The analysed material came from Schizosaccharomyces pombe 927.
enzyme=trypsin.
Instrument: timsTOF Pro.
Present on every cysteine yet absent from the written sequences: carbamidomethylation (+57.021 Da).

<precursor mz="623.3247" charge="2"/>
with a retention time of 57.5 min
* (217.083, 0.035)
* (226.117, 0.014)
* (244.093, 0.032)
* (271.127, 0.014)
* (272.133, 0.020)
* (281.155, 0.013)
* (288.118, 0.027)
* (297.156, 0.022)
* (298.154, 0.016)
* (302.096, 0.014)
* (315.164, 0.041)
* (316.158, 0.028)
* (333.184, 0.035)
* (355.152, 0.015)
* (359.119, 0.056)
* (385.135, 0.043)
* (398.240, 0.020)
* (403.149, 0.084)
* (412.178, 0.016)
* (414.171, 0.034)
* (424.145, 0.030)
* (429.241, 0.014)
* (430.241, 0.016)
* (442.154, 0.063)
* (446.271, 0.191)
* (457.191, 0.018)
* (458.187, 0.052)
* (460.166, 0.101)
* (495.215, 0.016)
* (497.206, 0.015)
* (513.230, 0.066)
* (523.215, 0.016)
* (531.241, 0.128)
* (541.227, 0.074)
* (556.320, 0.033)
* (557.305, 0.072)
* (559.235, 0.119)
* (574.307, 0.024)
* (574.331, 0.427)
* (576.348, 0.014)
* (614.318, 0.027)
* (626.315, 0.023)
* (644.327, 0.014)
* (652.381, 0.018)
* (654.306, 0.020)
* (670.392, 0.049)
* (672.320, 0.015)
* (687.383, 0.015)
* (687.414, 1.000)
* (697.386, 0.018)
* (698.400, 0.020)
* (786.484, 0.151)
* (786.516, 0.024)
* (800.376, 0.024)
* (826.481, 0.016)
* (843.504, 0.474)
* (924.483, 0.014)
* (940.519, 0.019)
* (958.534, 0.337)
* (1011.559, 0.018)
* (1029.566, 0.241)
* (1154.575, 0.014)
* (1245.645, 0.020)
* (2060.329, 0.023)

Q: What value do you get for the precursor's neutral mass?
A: 1244.635 Da = 2 × (m/z − 1.00728).

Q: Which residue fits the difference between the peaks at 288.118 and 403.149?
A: gap=115.031; residue=aspartate (D); residue mass=115.027

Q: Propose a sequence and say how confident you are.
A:
#1 TDADGVIQITGR (confidence 99%)

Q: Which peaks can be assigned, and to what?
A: {"y6": 687.414, "y8": 843.504, "y5": 574.331, "y9": 958.534, "y10": 1029.566, "y4": 446.271, "y7": 786.484, "a6": 531.241, "b6": 559.235, "b5": 460.166, "b4": 403.149, "b6-H2O": 541.227, "y5-NH3": 557.305, "b5-H2O": 442.154, "internal-DADG": 359.119, "y6-NH3": 670.392, "b4-H2O": 385.135, "b2": 217.083, "y3": 333.184, "y5-H2O": 556.320, "internal-ADG": 244.093, "y3-NH3": 316.158, "precursor-H2O++": 614.318, "b3": 288.118, "b8": 800.376, "internal-GVIQ": 398.240, "precursor": 1245.645, "b7-H2O": 654.306, "y9-H2O": 940.519, "y10-H2O": 1011.559, "y8-NH3": 826.481, "b7": 672.320, "y4-NH3": 429.241, "internal-DAD": 302.096, "a7": 644.327}